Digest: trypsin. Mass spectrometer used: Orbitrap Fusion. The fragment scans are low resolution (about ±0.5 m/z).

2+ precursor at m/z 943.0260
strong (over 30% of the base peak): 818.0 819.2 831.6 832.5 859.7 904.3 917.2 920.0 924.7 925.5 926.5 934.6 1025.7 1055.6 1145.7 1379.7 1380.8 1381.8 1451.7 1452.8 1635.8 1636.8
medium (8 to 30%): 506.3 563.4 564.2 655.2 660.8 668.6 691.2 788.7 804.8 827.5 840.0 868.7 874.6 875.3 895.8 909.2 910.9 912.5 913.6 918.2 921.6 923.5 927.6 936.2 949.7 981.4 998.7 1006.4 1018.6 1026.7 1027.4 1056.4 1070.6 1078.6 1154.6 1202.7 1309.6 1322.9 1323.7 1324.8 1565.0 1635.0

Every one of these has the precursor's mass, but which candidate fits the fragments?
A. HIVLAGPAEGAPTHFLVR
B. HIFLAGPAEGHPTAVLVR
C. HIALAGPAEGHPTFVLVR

C fits best. Compare the matched b and y ions: 4 for A, 6 for B and 12 for C.

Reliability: very high
Peaks accounted for:
506.3	b5
563.4	b6
818.0	y16++
831.6	y7
832.5	y7 iso1
874.6	y17++
1025.7	y9
1026.7	y9 iso1
1154.6	y10
1322.9	y12
1323.7	y12 iso1
1379.7	y13
1635.0	y16